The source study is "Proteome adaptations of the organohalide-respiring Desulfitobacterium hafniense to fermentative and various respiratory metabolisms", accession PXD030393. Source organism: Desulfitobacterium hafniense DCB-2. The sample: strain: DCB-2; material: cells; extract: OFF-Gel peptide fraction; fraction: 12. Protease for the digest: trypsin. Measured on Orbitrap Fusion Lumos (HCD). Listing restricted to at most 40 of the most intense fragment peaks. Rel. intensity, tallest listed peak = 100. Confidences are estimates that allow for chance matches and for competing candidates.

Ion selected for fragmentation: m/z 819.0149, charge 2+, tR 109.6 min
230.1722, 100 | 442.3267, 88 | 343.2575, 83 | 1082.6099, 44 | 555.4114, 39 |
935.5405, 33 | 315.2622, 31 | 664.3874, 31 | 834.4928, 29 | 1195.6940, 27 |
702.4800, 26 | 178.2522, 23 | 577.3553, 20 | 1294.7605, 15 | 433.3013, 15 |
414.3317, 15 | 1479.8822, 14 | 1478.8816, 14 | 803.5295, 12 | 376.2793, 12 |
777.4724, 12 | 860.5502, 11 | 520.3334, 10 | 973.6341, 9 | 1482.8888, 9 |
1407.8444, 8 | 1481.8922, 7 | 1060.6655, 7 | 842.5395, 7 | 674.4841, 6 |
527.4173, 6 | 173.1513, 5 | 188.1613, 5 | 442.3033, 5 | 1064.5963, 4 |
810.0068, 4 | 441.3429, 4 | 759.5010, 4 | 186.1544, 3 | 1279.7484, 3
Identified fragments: 230.1722 = intact tag; 315.2622 = a1+; 343.2575 = b1+; 376.2793 = y1+; 414.3317 = a2+; 433.3013 = y2+; 442.3267 = b2+; 520.3334 = y3+; 527.4173 = a3+; 555.4114 = b3+; 577.3553 = y4+; 664.3874 = y5+; 674.4841 = a4+; 702.4800 = b4+; 777.4724 = y6+; 803.5295 = b5+; 810.0068 = prec-H2O++; 834.4928 = y7+; 842.5395 = b6-H2O+; 860.5502 = b6+; 935.5405 = y8+; 973.6341 = b7+; 1060.6655 = b8+; 1064.5963 = y9-H2O+; 1082.6099 = y9+; 1195.6940 = y10+; 1294.7605 = y11+
Call: (+229.16)-LVIFTGLSGSGK(+229.16) (prob. 0.99)
Mass error: +11.4 ppm; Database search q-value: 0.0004; From protein: UvrABC system protein A (Dhaf_2265, B8FST5); Residues: 26-37; Protein's organism: Desulfitobacterium hafniense; Order not fixed by the main ion series: none